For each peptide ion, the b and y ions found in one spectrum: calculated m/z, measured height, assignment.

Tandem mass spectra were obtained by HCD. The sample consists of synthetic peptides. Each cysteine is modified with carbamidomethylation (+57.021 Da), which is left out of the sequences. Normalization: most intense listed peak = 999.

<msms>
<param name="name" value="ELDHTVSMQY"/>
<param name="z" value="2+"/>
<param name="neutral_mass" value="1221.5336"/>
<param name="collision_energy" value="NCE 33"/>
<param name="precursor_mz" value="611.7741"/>
<mzs>182.0812 243.1339 310.1397 457.2078 495.2198 596.2675 695.3359 782.3679 913.4084 1041.4669</mzs>
<intensities>999 50 130 70 180 270 260 440 200 120</intensities>
<ion>"y1" "b2" "y2" "b8²⁺" "b4" "b5" "b6" "b7" "b8" "b9"</ion>
</msms>

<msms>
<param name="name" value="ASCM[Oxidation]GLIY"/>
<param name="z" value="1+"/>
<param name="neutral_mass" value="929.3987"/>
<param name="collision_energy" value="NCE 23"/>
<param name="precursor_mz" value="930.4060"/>
<mzs>319.1071 466.1425 523.1639 612.3062 636.2480 749.3320 772.3368</mzs>
<intensities>10 70 60 50 679 999 80</intensities>
<ion>"b3" "b4" "b5" "y5" "b6" "b7" "y6"</ion>
</msms>

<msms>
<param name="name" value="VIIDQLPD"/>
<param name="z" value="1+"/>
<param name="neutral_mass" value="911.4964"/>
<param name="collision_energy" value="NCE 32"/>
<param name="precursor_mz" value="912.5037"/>
<mzs>213.1598 231.0975 326.2438 344.1816 441.2708 569.3293 682.4134</mzs>
<intensities>808 638 446 128 361 999 404</intensities>
<ion>"b2" "y2" "b3" "y3" "b4" "b5" "b6"</ion>
</msms>

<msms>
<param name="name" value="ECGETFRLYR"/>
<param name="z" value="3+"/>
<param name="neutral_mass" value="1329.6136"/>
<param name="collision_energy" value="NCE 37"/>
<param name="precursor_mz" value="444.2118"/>
<mzs>175.1190 304.1874 338.1823 347.1020 377.7216 428.2454 451.2664 492.7667 521.2775 601.2928</mzs>
<intensities>300 50 100 20 120 420 180 120 999 130</intensities>
<ion>"y1" "y4²⁺" "y2" "b3" "y5²⁺" "y6²⁺" "y3" "y7²⁺" "y8²⁺" "y9²⁺"</ion>
</msms>

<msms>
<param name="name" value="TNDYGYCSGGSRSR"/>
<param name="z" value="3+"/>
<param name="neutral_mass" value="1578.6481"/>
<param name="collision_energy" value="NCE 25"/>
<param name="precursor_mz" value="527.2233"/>
<mzs>216.0979 331.1248 353.6832 433.6985 494.1881 515.2302 543.7409 625.2726 682.7860 739.8075</mzs>
<intensities>170 140 20 100 20 160 999 500 939 130</intensities>
<ion>"b2" "b3" "y7²⁺" "y8²⁺" "b4" "y9²⁺" "y10²⁺" "y11²⁺" "y12²⁺" "y13²⁺"</ion>
</msms>

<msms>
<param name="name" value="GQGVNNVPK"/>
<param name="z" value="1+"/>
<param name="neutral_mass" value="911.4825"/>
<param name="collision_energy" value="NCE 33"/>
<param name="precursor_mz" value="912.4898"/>
<mzs>147.1128 186.0873 243.1088 244.1656 342.1772 343.2340 456.2201 457.2769 570.2631 571.3198 669.3315 670.3882 727.4097</mzs>
<intensities>42 166 278 708 194 166 83 194 375 333 999 42 139</intensities>
<ion>"y1" "b2" "b3" "y2" "b4" "y3" "b5" "y4" "b6" "y5" "b7" "y6" "y7"</ion>
</msms>

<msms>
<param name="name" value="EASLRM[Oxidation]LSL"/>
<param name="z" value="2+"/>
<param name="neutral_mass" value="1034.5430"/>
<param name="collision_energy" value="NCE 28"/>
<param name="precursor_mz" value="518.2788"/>
<mzs>132.1019 201.0870 219.1339 288.1190 332.2180 409.2155 418.2390 452.7315 453.7575 479.2534 557.3042 635.3545 748.4386 817.4236 835.4706 904.4557 906.5077</mzs>
<intensities>519 250 999 70 30 70 60 110 20 20 60 300 160 390 659 210 70</intensities>
<ion>"y1" "b2" "y2" "b3" "y3" "b7²⁺" "y7²⁺" "b8²⁺" "y8²⁺" "y4" "b5" "y5" "y6" "b7" "y7" "b8" "y8"</ion>
</msms>

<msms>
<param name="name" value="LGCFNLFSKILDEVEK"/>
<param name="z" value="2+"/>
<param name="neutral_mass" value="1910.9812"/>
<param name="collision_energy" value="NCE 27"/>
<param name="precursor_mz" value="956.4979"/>
<mzs>147.1128 276.1554 331.1435 375.2238 478.2119 504.2664 592.2548 619.2933 704.8683 705.3389 717.8956 732.3774 769.3896 791.4298 818.9238 845.4615 852.4073 871.4451 883.4451 899.9558 939.4393 973.5565 1060.5885 1067.5343 1180.6183 1207.6569 1293.7024 1320.7410 1408.7294 1434.7838 1537.7720 1581.8523 1636.8403 1765.8829</mzs>
<intensities>310 629 430 360 80 999 240 440 120 370 150 420 270 260 90 360 230 559 180 470 130 240 779 140 340 959 230 360 609 290 210 120 210 110</intensities>
<ion>"y1" "y2" "b3" "y3" "b4" "y4" "b5" "y5" "b12²⁺" "b6" "y12²⁺" "y6" "b13²⁺" "y13²⁺" "b14²⁺" "y7" "b7" "y14²⁺" "b15²⁺" "y15²⁺" "b8" "y8" "y9" "b9" "b10" "y10" "b11" "y11" "b12" "y12" "b13" "y13" "b14" "b15"</ion>
</msms>

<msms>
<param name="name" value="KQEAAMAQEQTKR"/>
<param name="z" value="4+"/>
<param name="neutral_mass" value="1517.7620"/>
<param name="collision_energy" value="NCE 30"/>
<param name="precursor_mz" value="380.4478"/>
<mzs>175.1190 193.6053 229.1239 257.1608 266.6637 303.2139 331.1850 386.2034 395.2143 404.2616 430.7329 457.2405 496.2531 528.2776 531.7717 532.3202 659.3181 661.3628 789.4213 860.4584</mzs>
<intensities>430 10 20 120 30 120 90 949 210 280 999 599 390 759 70 370 100 919 270 240</intensities>
<ion>"y1" "b3²⁺" "b4²⁺" "b2" "y4²⁺" "y2" "y5²⁺" "b3" "y6²⁺" "y3" "y7²⁺" "b4" "y8²⁺" "b5" "y9²⁺" "y4" "b6" "y5" "y6" "y7"</ion>
</msms>

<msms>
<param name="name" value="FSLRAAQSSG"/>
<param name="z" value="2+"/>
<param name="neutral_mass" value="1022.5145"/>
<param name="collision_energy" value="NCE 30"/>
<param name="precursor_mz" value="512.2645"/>
<mzs>163.0713 235.1077 250.1034 323.6872 378.1619 387.7165 431.2325 449.1991 504.2929 575.3300 646.3671 676.3373 774.4257 789.4213 861.4577 876.4534</mzs>
<intensities>589 210 280 40 50 210 110 10 120 100 460 100 999 210 480 200</intensities>
<ion>"y2" "b2" "y3" "b6²⁺" "y4" "b7²⁺" "b8²⁺" "y5" "b4" "b5" "b6" "y7" "b7" "y8" "b8" "y9"</ion>
</msms>

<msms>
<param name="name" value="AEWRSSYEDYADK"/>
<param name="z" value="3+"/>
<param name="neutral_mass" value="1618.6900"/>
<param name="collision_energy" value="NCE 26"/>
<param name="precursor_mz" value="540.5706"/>
<mzs>147.1128 201.0870 262.1397 333.1768 359.1694 452.1902 496.2402 611.2672 617.2728 710.3124 717.3315 740.3098 774.8337 880.3948 903.3730</mzs>
<intensities>30 180 40 40 10 20 70 130 50 999 70 130 150 60 40</intensities>
<ion>"y1" "b2" "y2" "y3" "b6²⁺" "y7²⁺" "y4" "y5" "y10²⁺" "y11²⁺" "b6" "y6" "y12²⁺" "b7" "y7"</ion>
</msms>

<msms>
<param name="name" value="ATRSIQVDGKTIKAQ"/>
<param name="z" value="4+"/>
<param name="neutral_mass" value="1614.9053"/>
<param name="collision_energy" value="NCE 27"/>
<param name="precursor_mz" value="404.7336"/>
<mzs>147.0764 173.0921 208.6162 218.1135 230.1499 265.1583 280.6738 320.5222 329.1932 344.7213 346.2085 363.2084 373.2320 378.7218 416.2252 430.7455 459.2926 480.2797 481.9474 515.6300 529.3093 544.3090 560.3402 579.3173 600.8510 644.3670 657.3679 688.4352 699.9068 745.4567 756.4363 860.4836 871.4632 959.5520</mzs>
<intensities>420 120 50 270 10 80 60 30 240 70 360 20 809 20 370 679 270 889 310 999 599 290 579 10 20 20 230 30 30 90 20 110 10 10</intensities>
<ion>"y1" "b2" "b4²⁺" "y2" "y4²⁺" "b5²⁺" "y5²⁺" "y9³⁺" "b3" "y6²⁺" "y3" "y10³⁺" "y7²⁺" "b7²⁺" "b4" "y8²⁺" "y4" "y9²⁺" "y13³⁺" "y14³⁺" "b5" "y10²⁺" "y5" "b11²⁺" "y11²⁺" "y12²⁺" "b6" "y6" "b13²⁺" "y7" "b7" "y8" "b8" "y9"</ion>
</msms>